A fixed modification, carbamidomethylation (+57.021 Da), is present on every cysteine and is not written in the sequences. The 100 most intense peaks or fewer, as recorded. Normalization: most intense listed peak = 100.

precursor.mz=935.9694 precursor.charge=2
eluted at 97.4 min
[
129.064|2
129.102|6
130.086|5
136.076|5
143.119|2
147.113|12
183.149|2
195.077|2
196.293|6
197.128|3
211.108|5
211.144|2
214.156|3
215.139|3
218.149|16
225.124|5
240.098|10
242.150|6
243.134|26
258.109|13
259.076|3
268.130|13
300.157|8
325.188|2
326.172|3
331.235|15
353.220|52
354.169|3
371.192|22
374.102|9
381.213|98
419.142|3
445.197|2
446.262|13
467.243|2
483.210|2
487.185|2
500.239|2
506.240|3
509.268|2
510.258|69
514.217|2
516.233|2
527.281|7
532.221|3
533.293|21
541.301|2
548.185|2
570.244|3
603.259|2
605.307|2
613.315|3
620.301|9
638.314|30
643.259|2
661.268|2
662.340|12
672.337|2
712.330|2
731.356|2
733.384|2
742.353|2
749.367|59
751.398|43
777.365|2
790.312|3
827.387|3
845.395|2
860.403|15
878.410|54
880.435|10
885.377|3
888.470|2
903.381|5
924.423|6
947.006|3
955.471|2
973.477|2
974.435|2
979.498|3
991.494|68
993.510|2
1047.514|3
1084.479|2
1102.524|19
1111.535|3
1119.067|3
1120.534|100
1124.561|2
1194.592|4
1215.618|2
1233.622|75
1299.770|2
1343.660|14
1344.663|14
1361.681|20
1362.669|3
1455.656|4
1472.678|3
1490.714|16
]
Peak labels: 147.113 = y1, 218.149 = y2, 331.235 = y3, 446.262 = y4, 533.293 = y5, 662.340 = y6, 749.367 = y7, 878.410 = y8, 991.494 = y9, 1120.534 = y10, 1233.622 = y11, 1361.681 = y12, 1490.714 = y13, 211.108 = b2, 268.130 = b3, 381.213 = b4, 510.258 = b5, 638.314 = b6, 751.398 = b7, 880.435 = b8, 129.102 = y1-H2O, 130.086 = y1-NH3, 731.356 = y7-H2O, 860.403 = y8-H2O, 973.477 = y9-H2O, 1102.524 = y10-H2O, 1215.618 = y11-H2O, 1343.660 = y12-H2O, 672.337 = y12-H2O++, 620.301 = b6-H2O, 733.384 = b7-H2O, 353.220 = a4, 214.156 = int. QL-CO, 215.139 = int. LE-CO, 225.124 = int. LE-H2O, 240.098 = int. EQ-H2O, 242.150 = int. QL, 243.134 = int. LE, 258.109 = int. EQ, 300.157 = int. GLE, 371.192 = int. LEQ, 419.142 = int. SESD, 1344.663 = y12-H2O M+1
Possible peptides:
- LN(-17.03)GLEQLELESESDLAK	75%
Neutral mass: 1869.924 Da

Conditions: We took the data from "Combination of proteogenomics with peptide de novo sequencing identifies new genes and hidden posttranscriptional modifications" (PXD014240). The sample under study is from Sordaria macrospora. Digestion enzyme: trypsin.